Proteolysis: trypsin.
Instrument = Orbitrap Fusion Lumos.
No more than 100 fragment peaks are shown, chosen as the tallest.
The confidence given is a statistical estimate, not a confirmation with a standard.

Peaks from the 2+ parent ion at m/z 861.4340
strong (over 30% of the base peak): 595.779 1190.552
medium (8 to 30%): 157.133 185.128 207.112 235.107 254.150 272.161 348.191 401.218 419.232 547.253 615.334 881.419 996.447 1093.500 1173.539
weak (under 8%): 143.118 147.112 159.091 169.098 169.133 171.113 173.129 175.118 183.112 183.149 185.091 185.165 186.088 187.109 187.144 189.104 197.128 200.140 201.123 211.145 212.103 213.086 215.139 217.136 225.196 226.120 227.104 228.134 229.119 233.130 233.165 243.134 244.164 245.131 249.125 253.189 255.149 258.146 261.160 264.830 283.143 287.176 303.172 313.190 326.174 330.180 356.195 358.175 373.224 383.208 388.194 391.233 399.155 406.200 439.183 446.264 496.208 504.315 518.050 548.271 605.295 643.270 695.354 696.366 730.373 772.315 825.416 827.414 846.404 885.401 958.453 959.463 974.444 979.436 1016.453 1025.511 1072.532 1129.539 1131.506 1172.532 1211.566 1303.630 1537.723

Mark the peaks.
a2 = 157.13, int. IS-CO = 173.13, y1 = 175.12, int. IS-H2O = 183.11, int. IP-CO = 183.15, int. PD-CO = 185.09, b2 = 185.13, int. IS = 201.12, int. SF-CO = 207.11, int. IP = 211.15, int. PD = 213.09, int. EL-CO = 215.14, int. LM-CO = 217.14, int. FI-CO = 233.17, int. SF = 235.11, int. EL = 243.13, a3 = 244.16, int. LM = 245.13, b3-H2O = 254.15, int. FI = 261.16, b3 = 272.16, int. ISF-H2O = 330.18, int. ISF = 348.19, a4 = 391.23, int. PDGE = 399.16, b4-H2O = 401.22, b4 = 419.23, int. PPDGE = 496.21, y9^2 = 547.25, y10^2 = 595.78, int. PPDGEF = 643.27, y5 = 695.35, y7 = 881.42, y8 = 996.45, y9 = 1093.50, y10-H2O = 1172.53, y10 = 1190.55, b12 = 1303.63

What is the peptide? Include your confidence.
1. AISFIPPDGEFELMR: 0.99

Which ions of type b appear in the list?
b2, b3, b4 and b12.

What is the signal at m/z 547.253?
The signal at m/z 547.253 is annotated y9^2: the last 9 residues (PDGEFELMR), charge 2+.

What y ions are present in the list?
y1, y5, y7, y8, y9 and y10.